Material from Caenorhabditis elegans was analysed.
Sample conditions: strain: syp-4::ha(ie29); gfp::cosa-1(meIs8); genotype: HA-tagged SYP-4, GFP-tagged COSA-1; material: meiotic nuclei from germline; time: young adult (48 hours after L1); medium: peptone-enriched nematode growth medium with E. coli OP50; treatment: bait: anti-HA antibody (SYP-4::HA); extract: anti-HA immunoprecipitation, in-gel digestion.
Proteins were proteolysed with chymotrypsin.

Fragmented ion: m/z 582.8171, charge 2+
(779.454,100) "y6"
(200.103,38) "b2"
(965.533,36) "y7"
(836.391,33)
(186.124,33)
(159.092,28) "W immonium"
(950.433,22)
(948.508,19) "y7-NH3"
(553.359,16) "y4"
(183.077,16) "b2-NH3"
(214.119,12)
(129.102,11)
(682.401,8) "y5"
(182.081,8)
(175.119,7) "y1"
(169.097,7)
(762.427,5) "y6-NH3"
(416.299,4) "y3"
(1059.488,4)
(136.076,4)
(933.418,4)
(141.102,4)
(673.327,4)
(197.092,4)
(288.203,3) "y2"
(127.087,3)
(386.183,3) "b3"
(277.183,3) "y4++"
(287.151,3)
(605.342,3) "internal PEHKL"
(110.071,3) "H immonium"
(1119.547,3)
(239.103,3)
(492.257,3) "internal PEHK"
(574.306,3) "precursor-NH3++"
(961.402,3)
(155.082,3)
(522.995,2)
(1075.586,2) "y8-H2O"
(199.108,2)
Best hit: AQWPEHKLR (99%)
Theoretical neutral mass: 1163.6200 Da
Matched intensity: 64%
Bond coverage: 7 of 8
Source protein: Vitellogenin-6 (vit-6, P18948)
Location: 1617-1625
Protein's organism: Caenorhabditis elegans